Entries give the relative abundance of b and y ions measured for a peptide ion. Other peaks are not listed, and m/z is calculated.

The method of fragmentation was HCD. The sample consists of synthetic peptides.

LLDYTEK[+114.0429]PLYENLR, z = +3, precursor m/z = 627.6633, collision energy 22
227.1754 | 23 [b2]
342.2024 | 10 [b3]
347.6796 | 2 [y5²⁺]
402.2459 | 2 [y3]
452.7480 | 20 [y7²⁺]
489.2505 | 4 [b7²⁺]
505.2657 | 2 [b4]
531.2885 | 9 [y4]
537.7769 | 2 [b8²⁺]
573.8170 | 9 [y8²⁺]
594.3190 | 3 [b9²⁺]
606.3134 | 2 [b5]
638.3382 | 6 [y9²⁺]
675.8506 | 1 [b10²⁺]
688.8621 | 18 [y10²⁺]
694.3519 | 17 [y5]
735.3560 | 2 [b6]
770.3937 | 18 [y11²⁺]
807.4359 | 4 [y6]
827.9072 | 100 [y12²⁺]
884.4492 | 17 [y13²⁺]
904.4887 | 37 [y7]
977.4938 | 8 [b7]
1146.6266 | 3 [y8]
1187.6306 | 1 [b9]

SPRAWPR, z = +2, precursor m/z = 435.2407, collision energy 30
175.1190 | 100 [y1]
185.0921 | 11 [b2]
272.1717 | 27 [y2]
299.6584 | 4 [b5²⁺]
341.1932 | 11 [b3]
343.1983 | 17 [y5²⁺]
348.1848 | 10 [b6²⁺]
391.7246 | 20 [y6²⁺]
412.2303 | 18 [b4]
458.2510 | 19 [y3]
529.2881 | 59 [y4]
598.3096 | 73 [b5]
695.3624 | 14 [b6]

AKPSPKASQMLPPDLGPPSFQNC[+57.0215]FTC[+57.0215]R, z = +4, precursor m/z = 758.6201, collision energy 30
175.1190 | 9 [y1]
200.1394 | 31 [b2]
335.1496 | 11 [y2]
384.2242 | 2 [b4]
436.1973 | 21 [y3]
448.2534 | 1 [b9²⁺]
493.2026 | 3 [y7²⁺]
513.7737 | 4 [b10²⁺]
566.7368 | 2 [y8²⁺]
570.3157 | 15 [b11²⁺]
583.2657 | 27 [y4]
609.3719 | 2 [b6]
618.8421 | 8 [b12²⁺]
658.7792 | 9 [y10²⁺]
707.3055 | 100 [y11²⁺]
724.8820 | 20 [b14²⁺]
735.8163 | 9 [y12²⁺]
743.2963 | 19 [y5]
767.4410 | 3 [b8]
781.4240 | 9 [b15²⁺]
809.9347 | 51 [b16²⁺]
857.3393 | 46 [y6]
895.4996 | 2 [b9]
898.3982 | 5 [y15²⁺]
946.9246 | 36 [y16²⁺]
950.5035 | 6 [b19²⁺]
985.3978 | 26 [y7]
1026.5400 | 8 [b10]
1132.4663 | 7 [y8]
1139.6241 | 55 [b11]
1219.4983 | 9 [y9]
1316.5510 | 38 [y10]
1413.6038 | 5 [y11]
1470.6252 | 2 [y12]

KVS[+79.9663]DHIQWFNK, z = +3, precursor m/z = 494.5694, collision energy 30
131.0815 | 8 [y2²⁺]
147.1128 | 90 [y1]
228.1707 | 21 [b2]
261.1557 | 72 [y2]
324.1311 | 49 [b5²⁺]
408.2242 | 54 [y3]
444.7024 | 26 [b7²⁺]
486.7561 | 21 [y7²⁺]
537.7421 | 18 [b8²⁺]
594.3035 | 100 [y4]
611.2762 | 31 [b9²⁺]
647.2549 | 69 [b5]
668.2977 | 10 [b10²⁺]
722.3621 | 97 [y5]
835.4461 | 44 [y6]
888.3975 | 31 [b7]

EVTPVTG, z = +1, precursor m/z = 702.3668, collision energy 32
177.0870 | 16 [y2]
229.1183 | 15 [b2]
276.1554 | 7 [y3]
330.1660 | 11 [b3]
373.2082 | 100 [y4]
427.2187 | 4 [b4]
474.2558 | 22 [y5]
526.2871 | 4 [b5]

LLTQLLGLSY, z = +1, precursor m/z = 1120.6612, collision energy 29
227.1754 | 42 [b2]
269.1132 | 11 [y2]
328.2231 | 13 [b3]
382.1973 | 4 [y3]
456.2816 | 100 [b4]
569.3657 | 85 [b5]
682.4498 | 17 [b6]
739.4713 | 41 [b7]
793.4454 | 1 [y7]
852.5553 | 13 [b8]
939.5873 | 4 [b9]